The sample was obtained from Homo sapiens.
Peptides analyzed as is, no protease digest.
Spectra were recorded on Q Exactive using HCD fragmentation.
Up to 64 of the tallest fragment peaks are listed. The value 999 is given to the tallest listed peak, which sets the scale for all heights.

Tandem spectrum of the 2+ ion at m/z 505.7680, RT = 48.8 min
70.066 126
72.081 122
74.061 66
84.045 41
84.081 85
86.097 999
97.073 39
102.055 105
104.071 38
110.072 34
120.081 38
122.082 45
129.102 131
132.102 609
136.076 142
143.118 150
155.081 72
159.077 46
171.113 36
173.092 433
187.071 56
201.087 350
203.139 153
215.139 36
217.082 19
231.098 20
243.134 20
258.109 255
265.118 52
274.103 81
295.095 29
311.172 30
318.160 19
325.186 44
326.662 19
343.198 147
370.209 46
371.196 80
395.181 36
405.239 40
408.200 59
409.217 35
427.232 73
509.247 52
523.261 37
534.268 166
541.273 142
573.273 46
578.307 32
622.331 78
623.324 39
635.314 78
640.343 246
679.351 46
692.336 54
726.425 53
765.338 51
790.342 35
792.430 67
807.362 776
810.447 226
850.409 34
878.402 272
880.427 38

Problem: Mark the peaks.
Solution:
* 132.102 = y1
* 370.209 = y3
* 427.232 = y4
* 541.273 = y5
* 640.343 = y6
* 810.447 = y8
* 201.087 = b2
* 258.109 = b3
* 371.196 = b4
* 215.139 = y2-H2O
* 409.217 = y4-H2O
* 523.261 = y5-H2O
* 622.331 = y6-H2O
* 792.430 = y8-H2O
* 173.092 = a2
* 343.198 = a4
* 143.118 = int GI-CO
* 159.077 = int EG-CO
* 171.113 = int GI
* 187.071 = int EG
* 408.200 = int VNGH
* 72.081 = immonium V
* 74.061 = immonium T
* 84.045 = immonium E-H2O
* 86.097 = immonium L/I
* 102.055 = immonium E
* 110.072 = immonium H

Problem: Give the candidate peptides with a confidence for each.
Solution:
* AEGIVNGHTL, probability 0.99

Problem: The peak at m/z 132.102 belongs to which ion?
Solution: That peak, m/z 132.102, is y1: the last residue (L), charge 1+.

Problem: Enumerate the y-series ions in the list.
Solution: y1, y3, y4, y5, y6 and y8.

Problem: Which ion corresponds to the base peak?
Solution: The signal at m/z 86.097 is annotated immonium L/I: the immonium ion of leucine or isoleucine.